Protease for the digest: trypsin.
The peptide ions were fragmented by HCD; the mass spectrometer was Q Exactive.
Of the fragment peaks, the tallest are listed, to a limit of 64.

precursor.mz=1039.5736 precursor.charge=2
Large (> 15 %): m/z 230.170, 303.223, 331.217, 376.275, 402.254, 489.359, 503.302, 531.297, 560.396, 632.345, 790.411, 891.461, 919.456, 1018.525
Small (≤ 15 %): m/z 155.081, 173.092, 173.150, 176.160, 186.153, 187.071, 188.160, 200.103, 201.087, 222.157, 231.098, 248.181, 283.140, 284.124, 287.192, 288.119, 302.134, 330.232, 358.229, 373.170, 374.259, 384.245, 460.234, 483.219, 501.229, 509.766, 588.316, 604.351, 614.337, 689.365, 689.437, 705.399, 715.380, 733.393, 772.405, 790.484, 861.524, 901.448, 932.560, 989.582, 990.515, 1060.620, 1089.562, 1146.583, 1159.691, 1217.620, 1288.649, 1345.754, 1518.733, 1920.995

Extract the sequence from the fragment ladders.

With m/z 1039.5736 and charge 2+, the precursor has a neutral mass of 2077.133 Da.

y-ion ladder, read starting at the C-terminus, from H2O plus a proton (19.018):
y1 376.275: +357.257 = K(+229.16)
y2 489.359: +113.084 = L/I
y3 560.396: +71.037 = A
y4 689.437: +129.041 = E
y5 790.484: +101.047 = T
y6 861.524: +71.040 = A
y7 932.560: +71.036 = A
y8 989.582: +57.022 = G
y9 1060.620: +71.038 = A
y10 1159.691: +99.071 = V
y ion 1345.754: +186.063 = a gap, perhaps W, or A + D, or E + G
Gap from the last y ion to MH+: 732.39 = residues not identified by this step

b ladder as read from the N-terminus, with a proton (1.007) as the base:
b1 331.217: +330.210 = T with the terminal +229.16
b2 402.254: +71.037 = A
b3 531.297: +129.043 = E
b4 632.345: +101.048 = T
b5 733.393: +101.048 = T
b6 790.411: +57.018 = G
b7 919.456: +129.045 = E
b8 1018.525: +99.069 = V
b9 1089.562: +71.037 = A
b10 1146.583: +57.021 = G
b11 1217.620: +71.037 = A
b12 1288.649: +71.029 = A

The matched peptide is (tmt)-TAETTGEVAGAATEALK(tmt), calculated mass 2077.131 Da. The steps do not tell L from I, so the letters chosen there are not shown by the ladders.

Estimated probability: 0.99
Labelled peaks: int AT-H2O = 155.081, int AT = 173.092, int GE = 187.071, int AGA = 200.103, int AE = 201.087, cleaved tag = 230.170, int ET = 231.098, int AET-H2O = 284.124, int TGE = 288.119, int AET = 302.134, a1 = 303.223, b1 = 331.217, int AATE = 373.170, a2 = 374.259, y1 = 376.275, b2-H2O = 384.245, b2 = 402.254, y2 = 489.359, a3 = 503.302, b3 = 531.297, y3 = 560.396, a4 = 604.351, b4-H2O = 614.337, b4 = 632.345, y4 = 689.437, a5 = 705.399, b5-H2O = 715.380, b5 = 733.393, b6-H2O = 772.405, b6 = 790.411, y5 = 790.484, y6 = 861.524, a7 = 891.461, b7-H2O = 901.448, b7 = 919.456, y7 = 932.560, y8 = 989.582, b8 = 1018.525, y9 = 1060.620, b9 = 1089.562, b10 = 1146.583, y10 = 1159.691, b11 = 1217.620, b12 = 1288.649, y12 = 1345.754